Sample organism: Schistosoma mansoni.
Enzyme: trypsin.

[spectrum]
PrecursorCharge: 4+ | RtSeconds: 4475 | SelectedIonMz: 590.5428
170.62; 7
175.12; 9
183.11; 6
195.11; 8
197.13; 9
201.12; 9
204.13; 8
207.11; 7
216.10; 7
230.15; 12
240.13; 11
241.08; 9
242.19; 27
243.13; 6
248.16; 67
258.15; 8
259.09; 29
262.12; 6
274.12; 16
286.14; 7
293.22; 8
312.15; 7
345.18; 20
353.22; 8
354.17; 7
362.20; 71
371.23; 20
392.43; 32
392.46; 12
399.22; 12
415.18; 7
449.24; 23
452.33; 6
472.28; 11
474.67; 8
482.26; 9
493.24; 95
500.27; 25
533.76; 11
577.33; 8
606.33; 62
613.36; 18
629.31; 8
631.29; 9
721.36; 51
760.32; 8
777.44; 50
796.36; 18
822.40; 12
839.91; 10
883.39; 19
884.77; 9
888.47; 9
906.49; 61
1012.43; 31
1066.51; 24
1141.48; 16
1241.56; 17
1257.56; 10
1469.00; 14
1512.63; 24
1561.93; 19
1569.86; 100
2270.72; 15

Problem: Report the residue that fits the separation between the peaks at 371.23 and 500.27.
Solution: Difference 129.04, in line with glutamate (E) (residue mass 129.04).

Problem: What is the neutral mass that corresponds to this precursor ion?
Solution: With 1.00728 as the proton mass, (m/z − 1.00728) × 4 = 2358.142 Da.

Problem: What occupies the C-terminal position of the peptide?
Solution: The residue is lysine (K).

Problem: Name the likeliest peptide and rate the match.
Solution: LKEELEESFREFTDLMNTK
Estimated confidence: almost certain
Also possible: none

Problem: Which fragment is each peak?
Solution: 248.16 -> y2, 362.20 -> y3, 493.24 -> y4, 606.33 -> y5, 721.36 -> y6, 822.40 -> y7, 242.19 -> b2, 371.23 -> b3, 500.27 -> b4, 613.36 -> b5, 230.15 -> y2-H2O, 345.18 -> y3-NH3, 353.22 -> b3-H2O, 482.26 -> b4-H2O, 472.28 -> a4